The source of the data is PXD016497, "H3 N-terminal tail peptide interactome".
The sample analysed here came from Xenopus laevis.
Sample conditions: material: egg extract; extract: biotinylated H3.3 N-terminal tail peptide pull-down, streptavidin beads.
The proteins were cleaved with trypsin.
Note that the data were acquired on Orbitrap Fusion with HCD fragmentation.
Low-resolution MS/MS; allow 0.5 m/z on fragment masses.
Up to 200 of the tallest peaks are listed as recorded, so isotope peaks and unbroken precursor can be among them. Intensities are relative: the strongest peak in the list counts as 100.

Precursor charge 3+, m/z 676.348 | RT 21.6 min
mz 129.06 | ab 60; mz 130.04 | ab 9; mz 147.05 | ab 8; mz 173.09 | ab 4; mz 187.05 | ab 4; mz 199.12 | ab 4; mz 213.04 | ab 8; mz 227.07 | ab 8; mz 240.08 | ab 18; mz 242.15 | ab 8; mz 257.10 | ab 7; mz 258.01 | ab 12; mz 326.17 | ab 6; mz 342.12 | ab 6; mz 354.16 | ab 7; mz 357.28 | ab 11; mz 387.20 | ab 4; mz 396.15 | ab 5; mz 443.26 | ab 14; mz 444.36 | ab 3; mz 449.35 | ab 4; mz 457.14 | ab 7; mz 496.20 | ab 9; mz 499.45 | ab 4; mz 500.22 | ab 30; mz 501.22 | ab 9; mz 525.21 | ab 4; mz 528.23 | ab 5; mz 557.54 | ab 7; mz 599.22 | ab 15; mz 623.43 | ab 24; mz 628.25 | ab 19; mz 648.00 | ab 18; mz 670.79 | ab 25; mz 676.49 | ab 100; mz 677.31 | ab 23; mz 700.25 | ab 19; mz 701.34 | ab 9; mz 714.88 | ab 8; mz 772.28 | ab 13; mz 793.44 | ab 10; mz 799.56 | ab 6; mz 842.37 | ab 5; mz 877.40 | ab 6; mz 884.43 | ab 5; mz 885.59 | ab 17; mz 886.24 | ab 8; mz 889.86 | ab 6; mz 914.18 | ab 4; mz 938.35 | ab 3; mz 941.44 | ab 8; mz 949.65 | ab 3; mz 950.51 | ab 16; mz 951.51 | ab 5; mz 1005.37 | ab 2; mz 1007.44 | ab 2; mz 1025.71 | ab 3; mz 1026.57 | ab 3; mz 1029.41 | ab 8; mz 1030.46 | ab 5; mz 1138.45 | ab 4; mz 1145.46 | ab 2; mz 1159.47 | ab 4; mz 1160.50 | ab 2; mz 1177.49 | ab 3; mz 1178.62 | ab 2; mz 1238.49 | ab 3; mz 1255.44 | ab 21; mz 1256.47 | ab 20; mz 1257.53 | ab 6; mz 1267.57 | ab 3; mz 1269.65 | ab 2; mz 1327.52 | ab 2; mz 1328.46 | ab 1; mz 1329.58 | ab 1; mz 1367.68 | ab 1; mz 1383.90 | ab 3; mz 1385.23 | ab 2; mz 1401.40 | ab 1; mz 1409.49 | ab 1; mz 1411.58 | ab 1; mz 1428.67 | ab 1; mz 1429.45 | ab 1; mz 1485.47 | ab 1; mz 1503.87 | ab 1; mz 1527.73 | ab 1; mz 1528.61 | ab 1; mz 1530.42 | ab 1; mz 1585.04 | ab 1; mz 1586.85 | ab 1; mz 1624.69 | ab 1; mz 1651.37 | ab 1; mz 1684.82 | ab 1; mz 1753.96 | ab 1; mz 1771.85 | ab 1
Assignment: KESGELKPEDDVTVGPAQK
Confidence: near certain
PTMs: none | Chemical formula: C86H143N23O33 | Calculated monoisotopic mass: 2026.0219 Da | Organism: Xenopus laevis
Fragment ions:
129.06 y1-18
147.05 y1
173.09 b3^2
240.08 b2-18
258.01 b2
443.26 y4 or b12^3
500.22 y5
501.22 y5 isotope
557.54 b10^2
599.22 y6
628.25 y12^2
700.25 y7
701.34 y7 isotope
714.88 b13^2
772.28 b7
842.37 y16^2
885.59 y17^2
1029.41 y10
1030.46 y10 isotope
1238.49 y12-17
1255.44 y12
1256.47 y12 isotope
1327.52 b12
1328.46 b12 isotope
1527.73 b14